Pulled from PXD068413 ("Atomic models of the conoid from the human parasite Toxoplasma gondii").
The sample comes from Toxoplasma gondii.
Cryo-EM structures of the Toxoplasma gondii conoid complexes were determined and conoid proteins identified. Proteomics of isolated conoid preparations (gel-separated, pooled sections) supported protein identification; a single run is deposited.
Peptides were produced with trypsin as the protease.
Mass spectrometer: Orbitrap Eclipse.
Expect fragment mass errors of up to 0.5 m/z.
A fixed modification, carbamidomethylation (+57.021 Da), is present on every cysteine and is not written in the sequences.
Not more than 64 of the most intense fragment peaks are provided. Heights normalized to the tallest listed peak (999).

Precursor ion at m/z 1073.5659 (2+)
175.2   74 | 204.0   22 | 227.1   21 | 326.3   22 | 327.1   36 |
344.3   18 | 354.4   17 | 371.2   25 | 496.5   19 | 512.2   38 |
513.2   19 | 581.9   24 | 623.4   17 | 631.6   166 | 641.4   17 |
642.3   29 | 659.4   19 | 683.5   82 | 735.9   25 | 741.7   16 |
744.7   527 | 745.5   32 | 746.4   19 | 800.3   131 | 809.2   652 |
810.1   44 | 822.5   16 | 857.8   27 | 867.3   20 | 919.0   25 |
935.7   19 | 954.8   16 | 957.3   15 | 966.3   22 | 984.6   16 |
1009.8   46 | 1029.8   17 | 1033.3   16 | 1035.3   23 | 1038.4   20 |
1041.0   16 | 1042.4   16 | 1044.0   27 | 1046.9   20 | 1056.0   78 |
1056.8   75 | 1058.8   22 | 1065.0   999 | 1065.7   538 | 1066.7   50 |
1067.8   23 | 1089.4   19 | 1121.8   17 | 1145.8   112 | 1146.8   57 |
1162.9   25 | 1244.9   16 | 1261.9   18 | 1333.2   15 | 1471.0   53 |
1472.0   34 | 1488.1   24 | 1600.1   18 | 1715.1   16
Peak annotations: y1 = 175.2, y3 = 371.2, y6 = 683.5, y9 = 1065.7, y10 = 1162.9, y10²⁺ = 581.9, y11²⁺ = 631.6, y13 = 1488.1, y13²⁺ = 744.7, y14²⁺ = 809.2, y18²⁺ = 1009.8, y10-NH3 = 1145.8, y13-NH3 = 1471.0, y14-H2O²⁺ = 800.3, b3-H2O = 326.3, b3-NH3 = 327.1, b5-H2O = 512.2, b6-NH3 = 642.3, b8-H2O = 867.3, precursor-H2O²⁺ = 1065.0, y9 isotope = 1066.7, y10-NH3 isotope = 1146.8, y13-NH3 isotope = 1472.0
Rank 1: QSQADEPEVPLLRPSQPVR
Certainty: almost certain
Modifications: none
Protein match: Uncharacterized protein (TGME49_293540, A0A125YQW3)
Organism: Toxoplasma gondii